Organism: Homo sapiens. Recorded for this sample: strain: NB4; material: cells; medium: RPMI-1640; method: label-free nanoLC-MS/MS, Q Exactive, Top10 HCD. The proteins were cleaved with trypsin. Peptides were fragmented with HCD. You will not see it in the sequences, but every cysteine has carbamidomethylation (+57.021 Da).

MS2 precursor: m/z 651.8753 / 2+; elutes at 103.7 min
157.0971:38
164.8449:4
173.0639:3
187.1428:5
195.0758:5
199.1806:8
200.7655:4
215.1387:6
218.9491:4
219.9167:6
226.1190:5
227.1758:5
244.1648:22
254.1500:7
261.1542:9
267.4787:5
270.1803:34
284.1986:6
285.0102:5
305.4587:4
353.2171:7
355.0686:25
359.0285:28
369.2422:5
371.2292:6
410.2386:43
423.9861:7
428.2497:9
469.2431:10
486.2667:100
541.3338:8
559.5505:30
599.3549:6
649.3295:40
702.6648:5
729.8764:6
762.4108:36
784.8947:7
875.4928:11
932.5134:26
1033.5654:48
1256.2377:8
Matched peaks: {"y2": 261.1542, "y4": 486.2667, "y5": 649.3295, "y6": 762.4108, "y7": 875.4928, "y8": 932.5134, "y9": 1033.5654, "b1": 157.0971, "b2": 270.1803, "b3": 371.2292, "b4": 428.2497, "b5": 541.3338, "y4-NH3": 469.2431, "b3-H2O": 353.2171, "b4-H2O": 410.2386, "internal-IT-CO": 187.1428, "internal-II-CO": 199.1806, "internal-IT": 215.1387, "internal-PQ": 226.1190, "internal-II": 227.1758, "internal-GII": 284.1986}
Interpretation: (+43.01)-LITGIIYPQNK - 0.99
Mods: carbamylation on the N-terminus; Precursor error: +1.3 ppm; Protein: Calpain-7 (CAPN7, Q9Y6W3); Taxon: Homo sapiens; Precursor neutral mass: 1301.736 Da